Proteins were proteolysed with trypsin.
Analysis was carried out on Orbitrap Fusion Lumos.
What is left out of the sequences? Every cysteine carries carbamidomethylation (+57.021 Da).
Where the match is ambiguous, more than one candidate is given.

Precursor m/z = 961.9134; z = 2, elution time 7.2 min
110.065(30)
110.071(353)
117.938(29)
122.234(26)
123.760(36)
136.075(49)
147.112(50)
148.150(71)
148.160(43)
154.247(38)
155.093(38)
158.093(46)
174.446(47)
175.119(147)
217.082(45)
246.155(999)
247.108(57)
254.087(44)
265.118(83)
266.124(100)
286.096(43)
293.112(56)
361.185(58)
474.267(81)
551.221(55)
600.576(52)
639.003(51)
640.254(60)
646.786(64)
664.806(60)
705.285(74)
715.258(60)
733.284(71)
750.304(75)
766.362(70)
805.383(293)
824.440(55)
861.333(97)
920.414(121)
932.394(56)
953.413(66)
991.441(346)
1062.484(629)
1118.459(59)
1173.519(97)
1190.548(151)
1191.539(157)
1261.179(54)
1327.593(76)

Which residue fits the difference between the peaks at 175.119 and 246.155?
Between the peaks lies a gap of 71.036, matching alanine (A), for which the residue mass is 71.037.

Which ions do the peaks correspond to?
175.12 = y1 +R | 246.16 = y2 +A | 361.19 = y3 +D | 474.27 = y4 +I | 805.38 = y7 +MAE | 920.41 = y8 +D | 991.44 = y9 +A | 1062.48 = y10 +A | 1190.55 = y11 +Q | 1327.59 = y12 +H | 293.11 = b2 +EY | 733.28 = b6 | 861.33 = b7 +Q | 158.09 = y1-NH3 | 1173.52 = y11-NH3 | 715.26 = b6-H2O | 265.12 = a2 | 705.29 = a6 | 953.41 = prec-NH3(2+) | 217.08 = internal SE | 266.12 = internal HQ | 110.07 = immonium H | 136.08 = immonium Y

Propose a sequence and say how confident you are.
EYSSEHQAADMAEIDAR
Confidence: 0.99